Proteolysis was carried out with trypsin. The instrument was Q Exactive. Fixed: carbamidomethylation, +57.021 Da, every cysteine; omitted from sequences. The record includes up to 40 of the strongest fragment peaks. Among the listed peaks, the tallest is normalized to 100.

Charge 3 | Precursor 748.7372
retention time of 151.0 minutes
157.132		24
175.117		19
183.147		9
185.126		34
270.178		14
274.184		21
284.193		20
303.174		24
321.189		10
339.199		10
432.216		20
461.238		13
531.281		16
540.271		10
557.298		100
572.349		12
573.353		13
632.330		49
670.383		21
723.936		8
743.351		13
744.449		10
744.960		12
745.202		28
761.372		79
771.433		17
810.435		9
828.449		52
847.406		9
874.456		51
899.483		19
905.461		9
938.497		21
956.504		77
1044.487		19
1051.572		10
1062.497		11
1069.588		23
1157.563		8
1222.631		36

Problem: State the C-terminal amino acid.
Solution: R = arginine.

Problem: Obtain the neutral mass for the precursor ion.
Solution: 2243.190 Da = 3 × (m/z − 1.00728).

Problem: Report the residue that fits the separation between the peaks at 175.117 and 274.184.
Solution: It works out to 99.067, which fits valine (V) (residue mass 99.068).

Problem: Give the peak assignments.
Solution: 175.117 (y1), 274.184 (y2), 557.298 (y5), 670.383 (y6), 771.433 (y7), 828.449 (y8), 899.483 (y9), 956.504 (y10), 1069.588 (y11), 185.126 (b2), 284.193 (b3), 847.406 (b8), 1062.497 (b11), 540.271 (y5-17), 810.435 (y8-18), 938.497 (y10-18), 1051.572 (y11-18), 1044.487 (b11-18), 1157.563 (b12-18), 157.132 (a2)

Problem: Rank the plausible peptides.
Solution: AIVFETGEAGSILGAGTLPGEVR
ID confidence: 99%
Lower-ranked matches: nothing close

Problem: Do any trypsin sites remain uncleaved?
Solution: Missed sites: 0.

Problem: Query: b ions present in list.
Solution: b2, b3, b8 and b11.

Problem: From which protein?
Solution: Microtubule-associated protein 1 A, isoform CRA_b (Mtap1a, A6HPN3, Rattus norvegicus), residues 1089 to 1111 (not unique: other genes encoding it, 2).

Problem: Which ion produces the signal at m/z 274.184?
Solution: The peak at m/z 274.184 is the ion y2, which here means the last 2 residues (VR), charge 1+.